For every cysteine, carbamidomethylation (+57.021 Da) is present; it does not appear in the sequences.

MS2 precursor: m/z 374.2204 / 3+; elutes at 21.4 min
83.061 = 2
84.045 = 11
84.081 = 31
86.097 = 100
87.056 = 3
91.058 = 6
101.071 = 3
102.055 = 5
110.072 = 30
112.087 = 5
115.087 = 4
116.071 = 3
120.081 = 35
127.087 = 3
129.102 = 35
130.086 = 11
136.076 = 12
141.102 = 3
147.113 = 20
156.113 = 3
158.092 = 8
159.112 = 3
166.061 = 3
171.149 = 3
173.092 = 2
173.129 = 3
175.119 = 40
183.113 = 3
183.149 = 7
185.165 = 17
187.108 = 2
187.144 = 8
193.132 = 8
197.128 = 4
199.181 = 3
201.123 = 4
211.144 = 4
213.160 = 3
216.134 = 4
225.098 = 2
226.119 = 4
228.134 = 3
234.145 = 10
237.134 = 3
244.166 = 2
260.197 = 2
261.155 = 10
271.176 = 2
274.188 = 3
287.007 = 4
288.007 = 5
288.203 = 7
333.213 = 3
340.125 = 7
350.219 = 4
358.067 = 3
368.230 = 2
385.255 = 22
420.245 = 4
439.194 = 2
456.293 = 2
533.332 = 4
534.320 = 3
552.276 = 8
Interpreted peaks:
m/z 86.097: immonium L/I
m/z 175.119: y1
m/z 110.072: immonium H
m/z 385.255: y3
m/z 185.165: a2
m/z 193.132: y3(2+)
m/z 158.092: y1-NH3
m/z 552.276: b5
m/z 288.203: y2
m/z 340.125: int HSD
m/z 183.149: int PI-CO
m/z 112.087: immonium R-NH3
m/z 350.219: b3
m/z 211.144: int PI
m/z 213.160: b2
m/z 237.134: int VH
m/z 439.194: int VHSD
m/z 456.293: y4
m/z 225.098: int HS
m/z 368.230: y3-NH3
m/z 271.176: y2-NH3
Call: IVHSDLAPIR
Est. probability: 99%
Formula: C50H85N15O14
Bonds covered: 7 of 9
Measured neutral mass: 1119.639 Da
Order not fixed by the main ion series: I1-V2, S4-D5

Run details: Proteins were cut into peptides with trypsin. Fragmentation by HCD.